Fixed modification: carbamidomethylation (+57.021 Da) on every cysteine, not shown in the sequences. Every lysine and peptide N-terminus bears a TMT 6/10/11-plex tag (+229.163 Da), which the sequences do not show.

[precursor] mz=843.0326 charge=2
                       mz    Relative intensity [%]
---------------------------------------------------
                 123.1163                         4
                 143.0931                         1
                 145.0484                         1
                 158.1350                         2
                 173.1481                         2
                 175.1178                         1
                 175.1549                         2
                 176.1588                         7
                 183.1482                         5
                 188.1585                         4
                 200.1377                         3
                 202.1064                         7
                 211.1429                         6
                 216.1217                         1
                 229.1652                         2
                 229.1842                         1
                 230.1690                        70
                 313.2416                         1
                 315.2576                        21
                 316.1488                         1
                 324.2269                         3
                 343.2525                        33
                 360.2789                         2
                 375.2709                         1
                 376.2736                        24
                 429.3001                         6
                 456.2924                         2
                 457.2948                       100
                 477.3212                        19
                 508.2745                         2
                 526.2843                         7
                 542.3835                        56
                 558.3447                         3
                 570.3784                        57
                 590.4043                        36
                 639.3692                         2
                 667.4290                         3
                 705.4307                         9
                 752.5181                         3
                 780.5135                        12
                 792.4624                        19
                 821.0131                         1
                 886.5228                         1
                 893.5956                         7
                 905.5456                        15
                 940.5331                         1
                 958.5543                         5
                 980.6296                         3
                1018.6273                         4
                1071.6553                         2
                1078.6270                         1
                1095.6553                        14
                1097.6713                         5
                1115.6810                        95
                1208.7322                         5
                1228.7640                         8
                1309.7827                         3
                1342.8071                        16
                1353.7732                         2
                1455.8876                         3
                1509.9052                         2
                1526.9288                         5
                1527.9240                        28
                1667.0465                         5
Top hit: INIPILSDLTK (high, 99%)
Formula: C72[13C]8H139N15[15N]2O21 | Intensity explained: 86% | Bond coverage: 10 of 10 | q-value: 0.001 | From protein: thioredoxin-dependent peroxiredoxin (NEMVEDRAFT_v1g198315, A7RK73)
Ion assignments: b(2) 457.2948; y(8) 1115.6810; intact tag 230.1690; b(3) 570.3784; a(3) 542.3835; y(3) 590.4043; b(1) 343.2525; y(1) 376.2736; a(1) 315.2576; y(5) 792.4624; y(2) 477.3212; y(10) 1342.8071; y(6) 905.5456; b(8) 1095.6553; b(5) 780.5135; y(4) 705.4307; y(9) 1228.7640; b(6) 893.5956; internal PILSD 526.2843; internal IP 211.1429; a(2) 429.3001; y(8)-H2O 1097.6713; b(9) 1208.7322; internal IP-CO 183.1482; y(7) 1018.6273; internal IPI 324.2269; a(5) 752.5181; y(8)++ 558.3447; b(4) 667.4290; b(10) 1309.7827; b(7) 980.6296; internal PILSDL 639.3692; internal LSD 316.1488; b(8)-NH3 1078.6270

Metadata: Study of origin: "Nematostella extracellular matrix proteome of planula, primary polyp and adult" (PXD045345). Taxonomy: Nematostella vectensis. Recorded for this sample: material: decellularized mesoglea (extracellular matrix). Proteins were subjected to digestion with trypsin. MS instrument: Q Exactive.